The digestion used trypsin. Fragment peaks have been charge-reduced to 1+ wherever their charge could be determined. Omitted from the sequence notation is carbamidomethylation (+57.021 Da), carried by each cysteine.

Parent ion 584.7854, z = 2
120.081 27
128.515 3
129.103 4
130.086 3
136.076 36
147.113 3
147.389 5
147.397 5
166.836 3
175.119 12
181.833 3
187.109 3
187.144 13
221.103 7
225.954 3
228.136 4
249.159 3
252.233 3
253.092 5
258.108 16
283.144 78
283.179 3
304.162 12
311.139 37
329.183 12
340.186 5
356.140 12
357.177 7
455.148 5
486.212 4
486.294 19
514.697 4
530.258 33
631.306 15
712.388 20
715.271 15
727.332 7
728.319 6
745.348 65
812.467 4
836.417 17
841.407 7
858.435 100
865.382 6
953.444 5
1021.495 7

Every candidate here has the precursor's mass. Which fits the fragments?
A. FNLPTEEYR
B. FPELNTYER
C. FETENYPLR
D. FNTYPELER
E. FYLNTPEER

FYLNTPEER, option E. The b and y ion matches total 2 for A, 3 for B, 2 for C, 3 for D and 8 for E.

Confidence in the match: 99%
What each peak is: 120.08 (immonium F), 136.08 (immonium Y), 175.12 (y1), 228.14 (internal LN), 283.14 (a2), 304.16 (y2), 311.14 (b2), 329.18 (internal LNT), 530.26 (y4), 631.31 (y5), 727.33 (y6-H2O), 728.32 (y6-NH3), 745.35 (y6), 841.41 (y7-NH3), 858.44 (y7), 1021.50 (y8)